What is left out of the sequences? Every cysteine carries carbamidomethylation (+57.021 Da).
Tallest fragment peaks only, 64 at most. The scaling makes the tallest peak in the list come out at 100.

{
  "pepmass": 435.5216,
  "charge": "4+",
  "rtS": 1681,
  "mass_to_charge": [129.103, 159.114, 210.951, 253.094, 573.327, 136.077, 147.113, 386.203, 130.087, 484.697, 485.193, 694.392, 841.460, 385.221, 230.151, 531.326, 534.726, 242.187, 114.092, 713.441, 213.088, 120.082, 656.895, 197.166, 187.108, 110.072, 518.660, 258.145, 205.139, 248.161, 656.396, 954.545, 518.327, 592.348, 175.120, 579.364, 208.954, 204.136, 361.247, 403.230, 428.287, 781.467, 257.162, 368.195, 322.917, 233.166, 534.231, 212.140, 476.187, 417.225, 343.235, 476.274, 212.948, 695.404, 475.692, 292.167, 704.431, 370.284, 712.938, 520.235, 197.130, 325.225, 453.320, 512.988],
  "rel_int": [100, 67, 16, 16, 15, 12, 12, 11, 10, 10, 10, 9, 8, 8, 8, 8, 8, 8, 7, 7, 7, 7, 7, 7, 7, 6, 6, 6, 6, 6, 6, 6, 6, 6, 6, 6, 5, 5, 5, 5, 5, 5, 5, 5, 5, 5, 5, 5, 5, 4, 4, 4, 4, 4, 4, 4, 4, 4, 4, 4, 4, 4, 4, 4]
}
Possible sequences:
  SVKIKTKLFYKQQK (prob. 0.99)
PTMs: none | Elemental formula: C82H139N21O20 | Precursor mass error: +3.9 ppm | Intensity explained: 59% | Protein: THO complex subunit 2 (THOC2, Q8NI27) | Location: 148-161 | Neutral mass: 1738.057 Da
Annotated peaks:
147.11: y1 +K
403.23: y3 +QQ
531.33: y4 +K
694.39: y5 +Y
841.46: y6 +F
954.55: y7 +L
592.35: y9++ +TK
656.40: y10++ +K
712.94: y11++ +I
518.33: y12+++ +K
187.11: b2 +SV
428.29: b4 +KI
129.10: y1-H2O
130.09: y1-NH3
257.16: y2-H2O
258.15: y2-NH3
385.22: y3-H2O
386.20: y3-NH3
704.43: y11-NH3++
159.11: a2
325.23: IKT-H2O internal
343.24: IKT internal
370.28: KIK internal
120.08: immonium F
136.08: immonium Y
518.66: y12+++ isotope
656.90: y10++ isotope

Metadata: Species sampled: Homo sapiens. Peptides were produced with trypsin as the protease. These are HCD spectra.